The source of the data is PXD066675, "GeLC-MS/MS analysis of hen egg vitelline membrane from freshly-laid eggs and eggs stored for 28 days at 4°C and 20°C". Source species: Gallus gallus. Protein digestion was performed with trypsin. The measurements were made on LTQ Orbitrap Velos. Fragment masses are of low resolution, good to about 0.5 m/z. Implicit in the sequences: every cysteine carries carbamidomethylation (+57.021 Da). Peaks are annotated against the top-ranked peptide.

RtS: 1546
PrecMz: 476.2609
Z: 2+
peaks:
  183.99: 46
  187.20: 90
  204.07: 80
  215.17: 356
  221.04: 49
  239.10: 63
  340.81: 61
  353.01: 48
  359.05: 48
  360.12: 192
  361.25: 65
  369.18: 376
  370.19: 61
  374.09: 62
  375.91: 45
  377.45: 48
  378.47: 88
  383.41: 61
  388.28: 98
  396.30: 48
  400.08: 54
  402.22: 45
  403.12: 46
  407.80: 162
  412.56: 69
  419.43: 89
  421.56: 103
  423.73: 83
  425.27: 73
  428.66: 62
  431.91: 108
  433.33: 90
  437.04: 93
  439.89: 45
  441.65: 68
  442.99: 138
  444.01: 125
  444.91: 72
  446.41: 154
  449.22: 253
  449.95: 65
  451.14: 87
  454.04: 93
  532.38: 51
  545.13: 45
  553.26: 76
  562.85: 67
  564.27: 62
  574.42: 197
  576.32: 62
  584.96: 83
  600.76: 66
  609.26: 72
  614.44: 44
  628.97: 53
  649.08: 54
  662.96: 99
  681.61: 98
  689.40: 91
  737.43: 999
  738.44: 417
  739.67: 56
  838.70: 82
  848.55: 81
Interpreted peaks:
m/z 204.07: y2
m/z 388.28: y4
m/z 574.42: y6
m/z 737.43: y7
m/z 369.18: y7++
m/z 215.17: b2
m/z 564.27: b5
m/z 187.20: a2 or y2-NH3
m/z 738.44: y7 13C
Interpretation: LTYVSPSGK
Assignment confidence: confident
Formula: C43H70N10O14
Theoretical neutral mass: 950.5073 Da
Error: -0.1 ppm
Share of listed intensity explained: 38%
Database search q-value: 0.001
Precursor neutral mass: 950.507 Da